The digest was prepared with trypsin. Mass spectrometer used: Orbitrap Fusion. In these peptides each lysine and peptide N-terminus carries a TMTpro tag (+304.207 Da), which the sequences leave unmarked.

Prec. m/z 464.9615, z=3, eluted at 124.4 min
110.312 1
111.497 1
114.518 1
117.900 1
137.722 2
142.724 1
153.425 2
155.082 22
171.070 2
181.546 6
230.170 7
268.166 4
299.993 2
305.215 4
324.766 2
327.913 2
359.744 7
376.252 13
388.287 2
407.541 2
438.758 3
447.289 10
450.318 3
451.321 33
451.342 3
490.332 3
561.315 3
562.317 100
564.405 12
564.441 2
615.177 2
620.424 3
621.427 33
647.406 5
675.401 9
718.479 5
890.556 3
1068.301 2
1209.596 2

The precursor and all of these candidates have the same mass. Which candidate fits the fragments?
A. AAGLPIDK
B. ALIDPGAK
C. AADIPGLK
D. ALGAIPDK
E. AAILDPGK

It is C, AADIPGLK. b and y ion matches: 3 for A, 2 for B, 9 for C, 2 for D and 3 for E.

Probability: 0.99
Fragment matches: int(PG) 155.082 | int(IPG) 268.166 | cleaved tag 305.215 | y4^2+ 359.744 | b1 376.252 | b2 447.289 | y1 451.321 | b3 562.317 | y2 564.405 | y3 621.427 | a4 647.406 | b4 675.401 | y4 718.479